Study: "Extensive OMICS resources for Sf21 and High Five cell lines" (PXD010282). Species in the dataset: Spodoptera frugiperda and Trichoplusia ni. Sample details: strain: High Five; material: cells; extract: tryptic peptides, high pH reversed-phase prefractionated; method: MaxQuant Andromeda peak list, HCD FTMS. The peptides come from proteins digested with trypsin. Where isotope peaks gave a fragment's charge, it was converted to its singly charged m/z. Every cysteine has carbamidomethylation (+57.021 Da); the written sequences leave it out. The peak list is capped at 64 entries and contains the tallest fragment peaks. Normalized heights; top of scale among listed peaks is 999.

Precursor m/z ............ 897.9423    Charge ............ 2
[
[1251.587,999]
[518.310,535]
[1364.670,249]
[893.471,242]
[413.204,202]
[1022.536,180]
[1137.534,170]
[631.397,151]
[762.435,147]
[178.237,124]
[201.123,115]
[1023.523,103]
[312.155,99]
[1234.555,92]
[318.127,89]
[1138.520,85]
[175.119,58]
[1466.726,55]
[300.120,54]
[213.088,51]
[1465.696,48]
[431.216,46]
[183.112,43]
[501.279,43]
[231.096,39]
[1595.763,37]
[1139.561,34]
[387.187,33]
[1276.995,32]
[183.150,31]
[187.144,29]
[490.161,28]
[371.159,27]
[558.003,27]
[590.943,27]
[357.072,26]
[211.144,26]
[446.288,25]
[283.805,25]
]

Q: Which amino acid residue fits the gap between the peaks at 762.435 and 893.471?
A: With a residue mass of 131.040, methionine (M) matches the gap of 131.036.

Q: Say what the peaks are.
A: 1251.59 is y10, 518.31 is y4, 1364.67 is y11, 893.47 is y7, 413.20 is b4-H2O, 1137.53 is y9, 631.40 is y5, 762.44 is y6, 201.12 is b2, 312.16 is b3-H2O, 1234.56 is y10-NH3, 318.13 is internal-SET, 175.12 is y1, 300.12 is internal-SET-H2O, 213.09 is internal-ET-H2O, 1465.70 is y12, 431.22 is b4, 183.11 is b2-H2O, 501.28 is y4-NH3, 231.10 is internal-ET, 183.15 is internal-LP-CO, 490.16 is internal-NDEM, 211.14 is internal-LP

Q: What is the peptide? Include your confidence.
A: LSETINDEMMLPFVR
Confidence in the match: confident

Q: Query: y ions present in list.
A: y1, y4, y5, y6, y7, y9, y10, y11 and y12.

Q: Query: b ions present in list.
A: b2 and b4.